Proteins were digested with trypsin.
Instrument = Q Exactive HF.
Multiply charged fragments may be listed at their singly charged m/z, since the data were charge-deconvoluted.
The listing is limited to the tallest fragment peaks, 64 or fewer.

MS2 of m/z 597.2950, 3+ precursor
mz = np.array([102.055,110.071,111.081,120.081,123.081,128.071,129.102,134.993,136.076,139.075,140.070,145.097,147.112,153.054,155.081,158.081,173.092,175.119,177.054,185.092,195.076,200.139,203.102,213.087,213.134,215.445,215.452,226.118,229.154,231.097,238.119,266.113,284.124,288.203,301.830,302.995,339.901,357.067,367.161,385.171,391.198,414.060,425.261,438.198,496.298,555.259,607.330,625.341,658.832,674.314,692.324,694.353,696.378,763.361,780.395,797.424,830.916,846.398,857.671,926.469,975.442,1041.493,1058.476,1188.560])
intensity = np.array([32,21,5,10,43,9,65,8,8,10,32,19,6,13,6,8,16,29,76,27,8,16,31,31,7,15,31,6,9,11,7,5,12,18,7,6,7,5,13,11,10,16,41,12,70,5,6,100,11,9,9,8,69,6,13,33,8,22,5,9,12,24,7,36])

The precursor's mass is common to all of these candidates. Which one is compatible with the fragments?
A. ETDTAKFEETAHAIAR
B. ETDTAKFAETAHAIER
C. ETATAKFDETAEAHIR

Choice C, ETATAKFDETAEAHIR.

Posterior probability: 0.99
Peak annotations: 102.055 -> a1; 110.071 -> immonium H; 120.081 -> immonium F; 145.097 -> int TA-CO; 155.081 -> int TA-H2O; 173.092 -> int TA; 175.119 -> y1; 200.139 -> int AK; 203.102 -> a2; 213.087 -> b2-H2O; 213.134 -> y3^2; 231.097 -> b2; 284.124 -> b3-H2O; 288.203 -> y2; 385.171 -> b4-H2O; 391.198 -> int KFD; 425.261 -> y3; 496.298 -> y4; 607.330 -> y5-H2O; 625.341 -> y5; 658.832 -> y11^2; 694.353 -> y12^2; 696.378 -> y6; 780.395 -> y14^2; 797.424 -> y7; 830.916 -> y15^2; 846.398 -> b8-H2O; 926.469 -> y8; 975.442 -> b9-H2O; 1041.493 -> y9; 1188.560 -> y10